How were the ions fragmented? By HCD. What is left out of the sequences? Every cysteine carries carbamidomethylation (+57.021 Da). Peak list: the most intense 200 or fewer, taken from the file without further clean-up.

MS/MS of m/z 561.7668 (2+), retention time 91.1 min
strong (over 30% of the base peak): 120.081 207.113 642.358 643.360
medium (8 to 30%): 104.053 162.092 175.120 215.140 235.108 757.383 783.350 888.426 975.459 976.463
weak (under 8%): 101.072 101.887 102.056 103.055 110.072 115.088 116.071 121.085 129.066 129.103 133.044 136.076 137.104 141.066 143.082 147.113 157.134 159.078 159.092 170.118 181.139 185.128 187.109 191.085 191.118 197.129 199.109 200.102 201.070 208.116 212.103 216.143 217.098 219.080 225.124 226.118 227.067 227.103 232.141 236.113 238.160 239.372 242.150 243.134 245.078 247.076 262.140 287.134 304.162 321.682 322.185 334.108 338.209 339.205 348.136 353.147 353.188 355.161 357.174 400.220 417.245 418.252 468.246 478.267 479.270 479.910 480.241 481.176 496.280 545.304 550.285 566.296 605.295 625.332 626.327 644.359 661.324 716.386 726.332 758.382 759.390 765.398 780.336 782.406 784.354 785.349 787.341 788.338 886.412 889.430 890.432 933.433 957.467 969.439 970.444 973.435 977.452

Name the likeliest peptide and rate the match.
{"FSMDPQLER": "firm"}

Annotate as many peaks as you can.
175.120: y1+
304.162: y2+
417.245: y3+
545.304: y4+
642.358: y5+
321.682: y5++
757.383: y6+
888.426: y7+
975.459: y8+
235.108: b2+
481.176: b4+
287.134: y2-NH3+
400.220: y3-NH3+
625.332: y5-NH3+
217.098: b2-H2O+
348.136: b3-H2O+
207.113: a2+
191.085: SM-CO internal
201.070: SM-H2O internal
215.140: LE-CO internal
219.080: SM internal
225.124: LE-H2O internal
226.118: PQ internal
242.150: QL internal
243.134: LE internal
247.076: MD internal
334.108: SMD internal
339.205: PQL internal
468.246: PQLE internal
101.072: Q immonium
102.056: E immonium
104.053: M immonium
120.081: F immonium
121.085: F immonium isotope
208.116: a2+ isotope
216.143: LE-CO internal isotope
236.113: b2+ isotope
322.185: y5++ isotope
418.252: y3+ isotope
643.360: y5+ isotope
644.359: y5+ 2nd isotope
758.382: y6+ isotope
759.390: y6+ 2nd isotope
889.430: y7+ isotope
890.432: y7+ 2nd isotope
976.463: y8+ isotope

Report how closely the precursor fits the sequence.
Error in ppm: +1.3 (calculated m/z 561.7660).